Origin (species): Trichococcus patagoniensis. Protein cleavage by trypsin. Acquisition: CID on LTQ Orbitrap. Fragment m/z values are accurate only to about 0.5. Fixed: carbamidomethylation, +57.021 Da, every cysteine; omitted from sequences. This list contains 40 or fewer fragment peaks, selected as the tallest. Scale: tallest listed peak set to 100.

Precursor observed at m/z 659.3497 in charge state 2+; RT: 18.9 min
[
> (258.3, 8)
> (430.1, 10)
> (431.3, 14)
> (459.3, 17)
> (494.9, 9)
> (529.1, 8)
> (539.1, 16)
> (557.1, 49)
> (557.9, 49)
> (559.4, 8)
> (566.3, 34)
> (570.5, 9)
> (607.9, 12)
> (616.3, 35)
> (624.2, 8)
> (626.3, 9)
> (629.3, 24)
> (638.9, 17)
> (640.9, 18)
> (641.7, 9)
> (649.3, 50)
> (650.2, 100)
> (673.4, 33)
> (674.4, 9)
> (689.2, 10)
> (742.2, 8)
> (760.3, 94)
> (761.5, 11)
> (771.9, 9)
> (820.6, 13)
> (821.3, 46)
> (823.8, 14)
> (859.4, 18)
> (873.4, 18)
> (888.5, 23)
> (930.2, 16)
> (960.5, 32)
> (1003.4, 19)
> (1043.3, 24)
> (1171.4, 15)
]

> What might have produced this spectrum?
- ADQDKMGIALQK (high, 99%)

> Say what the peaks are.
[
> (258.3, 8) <?>
> (430.1, 10) <b4>
> (431.3, 14) <?>
> (459.3, 17) <y4>
> (494.9, 9) <?>
> (529.1, 8) <?>
> (539.1, 16) <?>
> (557.1, 49) <?>
> (557.9, 49) <b5>
> (559.4, 8) <?>
> (566.3, 34) <y10²⁺>
> (570.5, 9) <?>
> (607.9, 12) <?>
> (616.3, 35) <?>
> (624.2, 8) <y11²⁺>
> (626.3, 9) <?>
> (629.3, 24) <y6>
> (638.9, 17) <?>
> (640.9, 18) <?>
> (641.7, 9) <?>
> (649.3, 50) <?>
> (650.2, 100) <prec-H2O²⁺>
> (673.4, 33) <?>
> (674.4, 9) <?>
> (689.2, 10) <b6>
> (742.2, 8) <y7-H2O>
> (760.3, 94) <y7>
> (761.5, 11) <y7+i>
> (771.9, 9) <?>
> (820.6, 13) <?>
> (821.3, 46) <?>
> (823.8, 14) <?>
> (859.4, 18) <b8>
> (873.4, 18) <?>
> (888.5, 23) <y8>
> (930.2, 16) <b9>
> (960.5, 32) <?>
> (1003.4, 19) <y9>
> (1043.3, 24) <b10>
> (1171.4, 15) <b11>
]

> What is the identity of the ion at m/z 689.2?
Peak at m/z 689.2, assigned b6: the first 6 residues (ADQDKM), charge 1+.

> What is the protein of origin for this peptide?
Elongation factor G (fusA, A0A2T5IP98), residues 418 to 429.